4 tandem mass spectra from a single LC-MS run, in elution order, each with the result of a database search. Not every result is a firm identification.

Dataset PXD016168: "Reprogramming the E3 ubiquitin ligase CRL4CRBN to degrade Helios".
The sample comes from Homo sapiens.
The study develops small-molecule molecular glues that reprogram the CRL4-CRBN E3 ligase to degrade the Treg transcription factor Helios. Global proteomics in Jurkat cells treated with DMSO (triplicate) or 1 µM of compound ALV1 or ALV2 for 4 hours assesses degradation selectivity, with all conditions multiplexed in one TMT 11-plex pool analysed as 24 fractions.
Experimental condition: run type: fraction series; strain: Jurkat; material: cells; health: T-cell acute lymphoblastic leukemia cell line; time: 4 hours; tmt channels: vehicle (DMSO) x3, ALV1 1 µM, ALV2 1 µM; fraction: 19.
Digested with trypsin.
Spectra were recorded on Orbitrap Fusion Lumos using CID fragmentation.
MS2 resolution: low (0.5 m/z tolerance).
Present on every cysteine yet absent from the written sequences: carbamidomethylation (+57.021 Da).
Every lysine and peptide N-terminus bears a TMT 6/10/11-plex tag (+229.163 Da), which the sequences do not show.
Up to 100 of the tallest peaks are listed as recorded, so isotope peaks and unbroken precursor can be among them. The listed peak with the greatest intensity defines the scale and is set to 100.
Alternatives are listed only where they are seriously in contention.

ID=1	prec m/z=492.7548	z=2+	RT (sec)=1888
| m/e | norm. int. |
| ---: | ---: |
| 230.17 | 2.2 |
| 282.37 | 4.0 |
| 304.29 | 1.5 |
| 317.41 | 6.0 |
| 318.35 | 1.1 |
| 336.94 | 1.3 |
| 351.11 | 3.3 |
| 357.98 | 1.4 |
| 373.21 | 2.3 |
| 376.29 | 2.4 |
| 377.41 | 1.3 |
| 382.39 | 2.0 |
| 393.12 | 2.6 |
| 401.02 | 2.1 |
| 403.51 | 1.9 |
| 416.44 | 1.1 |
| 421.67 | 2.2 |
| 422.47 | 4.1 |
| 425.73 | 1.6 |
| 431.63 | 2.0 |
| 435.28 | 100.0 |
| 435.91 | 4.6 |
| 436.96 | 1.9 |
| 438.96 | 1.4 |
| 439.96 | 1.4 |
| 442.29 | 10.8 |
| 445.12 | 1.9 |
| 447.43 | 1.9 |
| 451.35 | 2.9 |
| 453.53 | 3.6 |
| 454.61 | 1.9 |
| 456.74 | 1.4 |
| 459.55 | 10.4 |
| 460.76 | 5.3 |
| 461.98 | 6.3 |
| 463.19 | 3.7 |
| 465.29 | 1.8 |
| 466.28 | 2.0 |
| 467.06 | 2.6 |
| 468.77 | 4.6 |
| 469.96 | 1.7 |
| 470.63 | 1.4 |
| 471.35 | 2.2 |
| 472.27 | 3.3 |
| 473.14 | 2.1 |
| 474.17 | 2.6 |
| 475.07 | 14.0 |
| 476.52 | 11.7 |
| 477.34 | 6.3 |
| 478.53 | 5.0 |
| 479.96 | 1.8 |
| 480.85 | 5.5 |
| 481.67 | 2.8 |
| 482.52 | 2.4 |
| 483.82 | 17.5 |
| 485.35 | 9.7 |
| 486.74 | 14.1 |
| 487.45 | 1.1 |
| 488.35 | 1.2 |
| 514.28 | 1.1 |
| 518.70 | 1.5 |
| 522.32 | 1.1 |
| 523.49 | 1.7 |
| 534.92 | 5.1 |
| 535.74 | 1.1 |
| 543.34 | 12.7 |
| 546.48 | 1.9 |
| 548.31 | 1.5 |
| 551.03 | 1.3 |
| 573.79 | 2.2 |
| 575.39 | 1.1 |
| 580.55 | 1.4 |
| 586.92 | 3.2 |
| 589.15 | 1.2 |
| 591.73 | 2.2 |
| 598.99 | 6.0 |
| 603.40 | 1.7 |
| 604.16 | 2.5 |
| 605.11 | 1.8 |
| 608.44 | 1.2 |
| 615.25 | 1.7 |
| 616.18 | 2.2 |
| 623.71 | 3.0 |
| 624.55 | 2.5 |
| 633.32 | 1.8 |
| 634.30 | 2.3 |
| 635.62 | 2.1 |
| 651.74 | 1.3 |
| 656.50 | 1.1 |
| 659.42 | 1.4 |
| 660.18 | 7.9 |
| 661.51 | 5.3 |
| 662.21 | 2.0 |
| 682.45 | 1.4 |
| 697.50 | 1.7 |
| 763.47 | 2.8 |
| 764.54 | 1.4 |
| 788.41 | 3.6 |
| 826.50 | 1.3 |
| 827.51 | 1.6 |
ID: not identified

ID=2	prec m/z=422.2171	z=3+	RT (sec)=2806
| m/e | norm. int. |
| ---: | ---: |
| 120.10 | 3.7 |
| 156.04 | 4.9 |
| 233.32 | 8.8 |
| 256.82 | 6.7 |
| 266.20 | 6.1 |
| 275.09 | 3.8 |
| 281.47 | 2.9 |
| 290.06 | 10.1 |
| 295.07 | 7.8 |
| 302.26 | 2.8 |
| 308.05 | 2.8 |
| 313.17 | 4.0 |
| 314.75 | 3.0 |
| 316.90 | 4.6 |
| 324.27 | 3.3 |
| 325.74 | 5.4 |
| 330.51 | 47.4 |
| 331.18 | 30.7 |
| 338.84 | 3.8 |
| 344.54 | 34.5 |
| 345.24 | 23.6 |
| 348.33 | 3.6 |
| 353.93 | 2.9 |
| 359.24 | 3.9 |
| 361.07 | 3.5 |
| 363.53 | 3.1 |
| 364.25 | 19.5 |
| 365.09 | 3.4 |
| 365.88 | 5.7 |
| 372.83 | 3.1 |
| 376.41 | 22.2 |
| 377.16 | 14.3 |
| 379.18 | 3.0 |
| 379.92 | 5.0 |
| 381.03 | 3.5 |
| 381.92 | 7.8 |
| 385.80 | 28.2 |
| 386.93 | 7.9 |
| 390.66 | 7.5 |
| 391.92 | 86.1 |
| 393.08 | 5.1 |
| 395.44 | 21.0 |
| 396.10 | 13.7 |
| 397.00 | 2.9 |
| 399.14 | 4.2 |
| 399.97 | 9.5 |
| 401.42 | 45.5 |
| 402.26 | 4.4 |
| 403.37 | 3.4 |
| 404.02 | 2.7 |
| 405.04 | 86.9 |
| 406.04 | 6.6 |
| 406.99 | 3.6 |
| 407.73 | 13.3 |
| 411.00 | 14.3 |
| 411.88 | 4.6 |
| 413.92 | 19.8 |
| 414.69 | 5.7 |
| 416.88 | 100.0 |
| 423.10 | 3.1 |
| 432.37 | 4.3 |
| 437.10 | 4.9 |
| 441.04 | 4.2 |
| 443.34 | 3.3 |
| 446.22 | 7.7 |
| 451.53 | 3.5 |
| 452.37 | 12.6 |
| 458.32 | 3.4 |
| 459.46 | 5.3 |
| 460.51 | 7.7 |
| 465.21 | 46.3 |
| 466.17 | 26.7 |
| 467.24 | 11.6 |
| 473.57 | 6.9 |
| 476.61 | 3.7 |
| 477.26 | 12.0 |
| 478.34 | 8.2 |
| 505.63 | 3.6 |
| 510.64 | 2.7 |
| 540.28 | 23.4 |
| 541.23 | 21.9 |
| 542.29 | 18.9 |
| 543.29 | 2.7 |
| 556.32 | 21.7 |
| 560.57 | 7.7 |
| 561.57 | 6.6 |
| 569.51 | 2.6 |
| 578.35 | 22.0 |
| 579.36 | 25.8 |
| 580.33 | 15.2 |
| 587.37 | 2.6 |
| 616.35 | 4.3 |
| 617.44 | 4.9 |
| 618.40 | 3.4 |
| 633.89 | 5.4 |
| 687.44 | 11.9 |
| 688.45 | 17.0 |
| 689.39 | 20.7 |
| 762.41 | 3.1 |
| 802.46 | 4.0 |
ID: unidentified

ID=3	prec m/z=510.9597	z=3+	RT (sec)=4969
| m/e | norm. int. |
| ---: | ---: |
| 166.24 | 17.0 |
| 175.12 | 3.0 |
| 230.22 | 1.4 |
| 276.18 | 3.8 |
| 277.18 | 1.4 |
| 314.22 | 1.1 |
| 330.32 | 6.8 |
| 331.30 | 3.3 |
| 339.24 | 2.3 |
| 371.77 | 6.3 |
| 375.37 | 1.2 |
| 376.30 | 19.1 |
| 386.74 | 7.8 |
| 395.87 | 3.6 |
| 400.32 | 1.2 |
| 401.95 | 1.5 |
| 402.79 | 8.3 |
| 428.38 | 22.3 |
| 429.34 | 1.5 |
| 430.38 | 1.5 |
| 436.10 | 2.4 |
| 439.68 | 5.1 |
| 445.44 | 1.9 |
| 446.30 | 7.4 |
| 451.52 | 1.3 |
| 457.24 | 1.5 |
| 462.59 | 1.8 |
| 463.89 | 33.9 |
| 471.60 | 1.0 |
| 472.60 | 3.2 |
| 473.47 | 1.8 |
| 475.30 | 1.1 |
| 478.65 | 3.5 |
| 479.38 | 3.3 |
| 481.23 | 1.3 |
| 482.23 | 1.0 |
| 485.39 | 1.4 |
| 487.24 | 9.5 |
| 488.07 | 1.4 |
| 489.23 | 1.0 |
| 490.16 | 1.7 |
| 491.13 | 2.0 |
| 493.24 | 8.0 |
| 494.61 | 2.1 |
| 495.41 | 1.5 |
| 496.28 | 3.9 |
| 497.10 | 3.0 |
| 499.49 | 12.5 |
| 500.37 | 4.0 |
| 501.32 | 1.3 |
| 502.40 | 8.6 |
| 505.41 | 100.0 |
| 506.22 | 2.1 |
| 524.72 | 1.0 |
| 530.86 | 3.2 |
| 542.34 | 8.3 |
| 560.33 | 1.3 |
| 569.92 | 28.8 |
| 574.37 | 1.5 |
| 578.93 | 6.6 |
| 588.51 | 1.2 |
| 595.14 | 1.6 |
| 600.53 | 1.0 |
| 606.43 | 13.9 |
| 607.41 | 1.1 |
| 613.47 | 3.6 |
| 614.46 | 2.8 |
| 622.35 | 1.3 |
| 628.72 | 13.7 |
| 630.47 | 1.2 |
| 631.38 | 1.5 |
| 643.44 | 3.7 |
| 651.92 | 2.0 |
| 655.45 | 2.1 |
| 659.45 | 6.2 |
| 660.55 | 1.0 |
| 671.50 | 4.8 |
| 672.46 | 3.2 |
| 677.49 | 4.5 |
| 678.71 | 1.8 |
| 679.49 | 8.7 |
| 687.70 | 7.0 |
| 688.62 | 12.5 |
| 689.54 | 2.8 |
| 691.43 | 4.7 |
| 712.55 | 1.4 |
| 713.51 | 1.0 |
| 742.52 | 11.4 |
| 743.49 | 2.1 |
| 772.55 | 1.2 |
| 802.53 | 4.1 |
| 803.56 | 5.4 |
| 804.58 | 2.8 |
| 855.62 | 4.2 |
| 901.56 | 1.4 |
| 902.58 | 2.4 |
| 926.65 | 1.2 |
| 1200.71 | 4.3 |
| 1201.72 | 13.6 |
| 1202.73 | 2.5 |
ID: not identified

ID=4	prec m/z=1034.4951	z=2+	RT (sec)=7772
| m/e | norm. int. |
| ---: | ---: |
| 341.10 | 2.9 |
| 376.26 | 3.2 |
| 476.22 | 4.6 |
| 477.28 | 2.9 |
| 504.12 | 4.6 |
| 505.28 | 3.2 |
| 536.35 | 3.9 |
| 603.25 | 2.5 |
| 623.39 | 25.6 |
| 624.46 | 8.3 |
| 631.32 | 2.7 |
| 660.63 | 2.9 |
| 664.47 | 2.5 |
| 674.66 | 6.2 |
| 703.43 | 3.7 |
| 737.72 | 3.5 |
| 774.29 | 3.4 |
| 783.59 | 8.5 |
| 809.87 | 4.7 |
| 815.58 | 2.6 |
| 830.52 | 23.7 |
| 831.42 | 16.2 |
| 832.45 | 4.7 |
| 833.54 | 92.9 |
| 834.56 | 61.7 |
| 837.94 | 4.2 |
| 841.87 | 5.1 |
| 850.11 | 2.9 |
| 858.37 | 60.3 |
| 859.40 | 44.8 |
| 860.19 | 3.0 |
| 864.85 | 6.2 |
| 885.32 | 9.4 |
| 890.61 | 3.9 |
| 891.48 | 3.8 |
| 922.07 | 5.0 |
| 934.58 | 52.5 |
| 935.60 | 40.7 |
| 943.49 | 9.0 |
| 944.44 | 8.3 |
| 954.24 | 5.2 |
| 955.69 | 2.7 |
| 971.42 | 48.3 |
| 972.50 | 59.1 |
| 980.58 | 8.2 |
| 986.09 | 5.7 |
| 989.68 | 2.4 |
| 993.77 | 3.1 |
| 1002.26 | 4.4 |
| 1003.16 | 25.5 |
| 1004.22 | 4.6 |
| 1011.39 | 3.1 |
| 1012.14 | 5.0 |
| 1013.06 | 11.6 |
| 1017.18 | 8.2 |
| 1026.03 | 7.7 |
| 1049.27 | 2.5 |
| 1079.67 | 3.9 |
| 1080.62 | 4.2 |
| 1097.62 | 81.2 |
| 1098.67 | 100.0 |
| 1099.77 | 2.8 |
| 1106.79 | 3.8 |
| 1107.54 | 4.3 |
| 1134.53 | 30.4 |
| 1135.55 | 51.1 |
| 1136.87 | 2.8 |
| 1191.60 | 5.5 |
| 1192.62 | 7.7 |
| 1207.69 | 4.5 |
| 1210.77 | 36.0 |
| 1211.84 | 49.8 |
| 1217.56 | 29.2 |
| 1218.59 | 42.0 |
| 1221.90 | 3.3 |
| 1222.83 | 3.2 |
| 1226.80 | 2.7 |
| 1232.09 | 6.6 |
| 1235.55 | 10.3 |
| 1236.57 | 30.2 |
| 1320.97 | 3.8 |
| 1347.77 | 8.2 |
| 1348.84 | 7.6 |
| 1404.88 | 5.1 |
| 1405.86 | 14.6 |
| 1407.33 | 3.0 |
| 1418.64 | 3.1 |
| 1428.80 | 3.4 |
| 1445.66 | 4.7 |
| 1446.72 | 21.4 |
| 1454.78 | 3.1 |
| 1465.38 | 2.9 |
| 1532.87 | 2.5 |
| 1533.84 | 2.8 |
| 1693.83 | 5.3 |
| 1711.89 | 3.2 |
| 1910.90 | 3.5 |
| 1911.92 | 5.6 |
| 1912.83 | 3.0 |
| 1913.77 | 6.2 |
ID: no reliable match